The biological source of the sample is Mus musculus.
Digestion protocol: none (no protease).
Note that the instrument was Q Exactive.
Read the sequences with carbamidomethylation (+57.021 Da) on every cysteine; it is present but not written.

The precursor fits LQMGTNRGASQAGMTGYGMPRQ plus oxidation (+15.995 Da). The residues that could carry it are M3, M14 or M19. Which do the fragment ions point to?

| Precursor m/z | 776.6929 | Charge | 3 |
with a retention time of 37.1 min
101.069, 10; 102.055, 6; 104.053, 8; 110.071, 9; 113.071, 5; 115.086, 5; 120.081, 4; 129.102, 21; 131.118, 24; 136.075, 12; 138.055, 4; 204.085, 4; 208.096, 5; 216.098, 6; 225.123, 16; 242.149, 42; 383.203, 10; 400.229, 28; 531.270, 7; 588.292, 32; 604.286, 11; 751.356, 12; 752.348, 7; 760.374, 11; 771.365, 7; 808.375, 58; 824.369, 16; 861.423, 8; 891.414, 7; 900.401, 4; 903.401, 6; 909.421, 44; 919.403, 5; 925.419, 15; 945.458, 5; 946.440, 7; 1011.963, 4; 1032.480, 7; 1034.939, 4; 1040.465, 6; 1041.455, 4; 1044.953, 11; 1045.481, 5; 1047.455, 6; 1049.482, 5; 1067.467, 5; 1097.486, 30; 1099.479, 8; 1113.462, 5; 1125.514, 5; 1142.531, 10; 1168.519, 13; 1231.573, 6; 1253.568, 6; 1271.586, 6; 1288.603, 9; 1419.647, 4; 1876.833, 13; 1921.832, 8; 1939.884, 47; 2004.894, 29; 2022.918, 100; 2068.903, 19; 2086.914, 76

y10 at 1097.486, y11 at 1168.519 and y19 at 1939.884 can be matched with the modification on M3, but not with it on M14. The modification must be on M3, not on M19, to fit y7 at 808.375, y8 at 909.421 and y19 at 1939.884. The modified residue is M3: LQM[Oxidation]GTNRGASQAGMTGYGMPRQ.

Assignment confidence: 99%
Interpreted peaks: 104.053 (imm. M); 136.075 (imm. Y); 216.098 (int(TN)); 225.123 (b2-NH3); 242.149 (b2); 383.203 (y3-NH3); 400.229 (y3); 531.270 (y4); 588.292 (y5); 751.356 (y6); 808.375 (y7); 891.414 (y17^2); 909.421 (y8); 945.458 (b9); 1032.480 (b10); 1040.465 (y9); 1097.486 (y10); 1099.479 (y21-NH3^2); 1142.531 (b11-H2O); 1168.519 (y11); 1231.573 (b12); 1271.586 (b13-NH3); 1288.603 (b13); 1419.647 (b14); 1939.884 (y19); 2022.918 (y20-CH4SO); 2068.903 (y20-H2O); 2086.914 (y20)